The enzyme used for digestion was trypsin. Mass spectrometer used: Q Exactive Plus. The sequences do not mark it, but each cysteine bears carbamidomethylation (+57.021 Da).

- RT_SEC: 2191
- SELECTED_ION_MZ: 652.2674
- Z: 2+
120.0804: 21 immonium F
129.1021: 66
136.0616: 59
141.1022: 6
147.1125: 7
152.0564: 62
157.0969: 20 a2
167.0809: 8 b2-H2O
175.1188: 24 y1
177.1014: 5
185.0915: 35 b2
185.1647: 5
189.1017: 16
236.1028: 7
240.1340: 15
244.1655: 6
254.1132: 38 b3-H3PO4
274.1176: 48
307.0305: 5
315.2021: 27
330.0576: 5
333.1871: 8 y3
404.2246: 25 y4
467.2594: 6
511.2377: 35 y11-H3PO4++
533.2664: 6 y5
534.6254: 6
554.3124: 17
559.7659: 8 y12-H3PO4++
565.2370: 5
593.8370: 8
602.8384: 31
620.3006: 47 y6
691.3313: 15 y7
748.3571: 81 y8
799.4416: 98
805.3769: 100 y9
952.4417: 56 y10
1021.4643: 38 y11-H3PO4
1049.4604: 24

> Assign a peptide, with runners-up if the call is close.
SPS(ph)FGGASEASAR, 99%

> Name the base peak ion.
The annotation at m/z 805.3769 is y9, which stands for the last 9 residues (GGASEASAR), charge 1+.

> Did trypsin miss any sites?
No missed cleavages.